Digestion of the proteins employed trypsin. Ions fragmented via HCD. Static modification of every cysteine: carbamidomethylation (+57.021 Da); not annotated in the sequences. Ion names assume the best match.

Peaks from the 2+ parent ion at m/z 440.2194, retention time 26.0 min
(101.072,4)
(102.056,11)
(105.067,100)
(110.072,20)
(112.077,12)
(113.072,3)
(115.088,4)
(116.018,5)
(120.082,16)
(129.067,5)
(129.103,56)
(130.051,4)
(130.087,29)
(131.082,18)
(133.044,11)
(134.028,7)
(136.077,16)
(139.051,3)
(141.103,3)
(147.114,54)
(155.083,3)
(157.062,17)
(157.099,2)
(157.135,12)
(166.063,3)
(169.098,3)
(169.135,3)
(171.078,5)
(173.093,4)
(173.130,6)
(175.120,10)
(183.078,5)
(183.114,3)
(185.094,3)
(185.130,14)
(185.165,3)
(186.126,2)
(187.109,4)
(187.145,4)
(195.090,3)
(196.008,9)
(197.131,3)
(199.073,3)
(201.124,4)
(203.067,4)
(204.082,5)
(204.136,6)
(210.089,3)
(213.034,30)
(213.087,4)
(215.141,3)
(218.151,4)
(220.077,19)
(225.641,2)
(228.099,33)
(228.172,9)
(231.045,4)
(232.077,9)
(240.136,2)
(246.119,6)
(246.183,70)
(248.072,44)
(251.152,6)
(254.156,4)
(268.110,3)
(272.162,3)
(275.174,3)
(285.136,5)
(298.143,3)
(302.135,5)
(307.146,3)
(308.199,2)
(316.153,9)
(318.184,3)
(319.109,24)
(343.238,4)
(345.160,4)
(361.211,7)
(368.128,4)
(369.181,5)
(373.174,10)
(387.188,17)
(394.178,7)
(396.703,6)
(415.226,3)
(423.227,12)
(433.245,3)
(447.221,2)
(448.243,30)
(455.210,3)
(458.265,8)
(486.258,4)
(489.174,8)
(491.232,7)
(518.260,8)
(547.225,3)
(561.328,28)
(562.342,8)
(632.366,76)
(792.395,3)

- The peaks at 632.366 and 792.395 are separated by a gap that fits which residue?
  That is a gap of 160.029, so it matches cysteine (C) with carbamidomethylation (residue mass 160.031).

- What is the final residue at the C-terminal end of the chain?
  K, lysine.

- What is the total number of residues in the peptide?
  It has 8 residues.

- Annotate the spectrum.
  147.114 [y1+ +K], 246.183 [y2+ +V], 361.211 [y3+ +N[Deamidated]], 448.243 [y4+ +S], 561.328 [y5+ +I], 632.366 [y6+ +A], 792.395 [y7+ +C], 396.703 [y7++], 248.072 [b2+ +SC], 319.109 [b3+ +A], 129.103 [y1-H2O+], 130.087 [y1-NH3+], 228.172 [y2-H2O+], 272.162 [y5-H2O++], 220.077 [a2+], 298.143 [ISN[Deamidated]-H2O internal], 302.135 [SN[Deamidated]V internal], 316.153 [ISN[Deamidated] internal], 345.160 [CAI internal], 387.188 [AISN[Deamidated] internal], 133.044 [imm C(cam)]

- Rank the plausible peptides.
  SCAISN[Deamidated]VK (confident)

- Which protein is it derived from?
  Cytosolic 10-formyltetrahydrofolate dehydrogenase (ALDH1L1, O75891), residues 661 to 668.

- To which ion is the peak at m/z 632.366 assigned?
  m/z: 632.366 | Ion: y6+ | Description: the last 6 residues (AISNVK), charge 1+

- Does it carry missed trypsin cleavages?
  It has none.